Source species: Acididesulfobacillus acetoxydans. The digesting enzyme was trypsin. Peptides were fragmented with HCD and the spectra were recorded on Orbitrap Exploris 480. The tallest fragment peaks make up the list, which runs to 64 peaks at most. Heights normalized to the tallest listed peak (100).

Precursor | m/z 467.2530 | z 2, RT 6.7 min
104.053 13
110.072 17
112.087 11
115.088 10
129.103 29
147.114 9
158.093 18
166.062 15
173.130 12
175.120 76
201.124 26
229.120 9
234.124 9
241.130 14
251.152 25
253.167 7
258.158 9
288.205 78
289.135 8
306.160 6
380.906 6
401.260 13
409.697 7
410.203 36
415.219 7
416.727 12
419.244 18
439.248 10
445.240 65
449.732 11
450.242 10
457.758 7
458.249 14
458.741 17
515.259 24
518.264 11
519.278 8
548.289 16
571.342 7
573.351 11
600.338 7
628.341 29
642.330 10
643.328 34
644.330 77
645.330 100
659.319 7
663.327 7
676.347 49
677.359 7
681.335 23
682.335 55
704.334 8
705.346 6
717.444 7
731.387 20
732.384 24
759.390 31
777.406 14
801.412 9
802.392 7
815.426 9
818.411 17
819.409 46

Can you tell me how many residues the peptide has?
7 residues.

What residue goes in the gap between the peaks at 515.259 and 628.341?
The separation is 113.082, consistent with leucine or isoleucine (L/I) at residue mass 113.084.

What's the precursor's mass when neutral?
932.491 Da, i.e. (m/z − 1.00728) × 2.

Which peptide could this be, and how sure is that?
TRQELMR
Confidence: very high, 99%
Competing matches: none found

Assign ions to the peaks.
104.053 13 M immonium
110.072 17 n/a
112.087 11 R-NH3 immonium
115.088 10 n/a
129.103 29 n/a
147.114 9 n/a
158.093 18 y1-NH3
166.062 15 n/a
173.130 12 n/a
175.120 76 y1
201.124 26 n/a
229.120 9 n/a
234.124 9 n/a
241.130 14 b2-NH3
251.152 25 n/a
253.167 7 n/a
258.158 9 b2
288.205 78 n/a
289.135 8 y2-NH3
306.160 6 y2
380.906 6 n/a
401.260 13 n/a
409.697 7 n/a
410.203 36 n/a
415.219 7 n/a
416.727 12 y6^2
419.244 18 y3
439.248 10 n/a
445.240 65 n/a
449.732 11 n/a
450.242 10 n/a
457.758 7 n/a
458.249 14 prec-H2O^2
458.741 17 prec-NH3^2
515.259 24 b4
518.264 11 n/a
519.278 8 n/a
548.289 16 y4
571.342 7 n/a
573.351 11 n/a
600.338 7 n/a
628.341 29 b5
642.330 10 n/a
643.328 34 n/a
644.330 77 n/a
645.330 100 n/a
659.319 7 y5-NH3
663.327 7 n/a
676.347 49 y5
677.359 7 n/a
681.335 23 n/a
682.335 55 n/a
704.334 8 n/a
705.346 6 n/a
717.444 7 n/a
731.387 20 a6
732.384 24 n/a
759.390 31 b6
777.406 14 n/a
801.412 9 n/a
802.392 7 n/a
815.426 9 y6-NH3
818.411 17 n/a
819.409 46 n/a